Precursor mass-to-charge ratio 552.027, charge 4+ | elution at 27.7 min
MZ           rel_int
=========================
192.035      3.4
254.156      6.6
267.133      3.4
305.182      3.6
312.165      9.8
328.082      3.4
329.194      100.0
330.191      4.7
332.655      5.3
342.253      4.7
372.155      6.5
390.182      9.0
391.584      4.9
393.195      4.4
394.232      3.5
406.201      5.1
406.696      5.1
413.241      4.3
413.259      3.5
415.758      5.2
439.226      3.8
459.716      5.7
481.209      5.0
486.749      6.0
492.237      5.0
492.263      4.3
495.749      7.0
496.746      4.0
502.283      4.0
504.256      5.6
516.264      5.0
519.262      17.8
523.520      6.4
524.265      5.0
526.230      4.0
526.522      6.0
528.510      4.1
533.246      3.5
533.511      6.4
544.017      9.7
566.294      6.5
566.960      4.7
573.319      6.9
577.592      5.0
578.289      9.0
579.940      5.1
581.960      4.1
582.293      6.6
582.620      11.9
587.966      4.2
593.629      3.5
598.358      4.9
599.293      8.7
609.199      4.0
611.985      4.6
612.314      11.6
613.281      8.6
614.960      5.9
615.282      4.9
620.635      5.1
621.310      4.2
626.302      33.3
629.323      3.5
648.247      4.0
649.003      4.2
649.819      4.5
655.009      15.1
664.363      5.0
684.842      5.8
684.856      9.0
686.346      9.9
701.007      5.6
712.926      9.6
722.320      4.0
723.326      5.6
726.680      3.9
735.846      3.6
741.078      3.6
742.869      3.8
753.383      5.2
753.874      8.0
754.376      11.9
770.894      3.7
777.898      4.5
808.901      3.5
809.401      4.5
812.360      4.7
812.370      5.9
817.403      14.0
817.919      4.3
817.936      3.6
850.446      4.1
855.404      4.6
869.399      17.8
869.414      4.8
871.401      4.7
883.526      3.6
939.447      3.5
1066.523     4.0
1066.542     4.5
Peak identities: y3 329.19, b15³⁺ 626.30, y3-NH3 312.17, b9²⁺ 578.29, y10²⁺ 599.29, b8-H2O²⁺ 495.75, b3 372.16, y14³⁺ 566.29, b6 812.37, b6²⁺ 406.70, int. FMGR 492.24, y15³⁺ 611.99, b14³⁺ 587.97, y13²⁺ 770.89
Possible sequences:
1. DQQHRFPVFMGRVYDPRG [0.90]
Modifications: none | Calculated mass: 2204.0698 Da | Intensity explained: 30% | Bond coverage: 8 of 17 | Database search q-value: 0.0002 | Source protein: Plasma protease C1 inhibitor (Serping1, P97290) | Residues: 487-504 | Measured neutral mass: 2204.079 Da | Order not fixed by the main ion series: D1-Q3, P7-V8, M10-Y14, P16-G18

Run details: Organism of origin: Mus musculus. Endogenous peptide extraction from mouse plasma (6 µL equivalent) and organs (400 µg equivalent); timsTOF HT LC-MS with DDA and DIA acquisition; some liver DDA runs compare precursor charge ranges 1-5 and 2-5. The sample: material: liver; extract: endogenous peptide extract. A protease was not used on the sample before the peptides were measured. MS/MS acquired on timsTOF HT.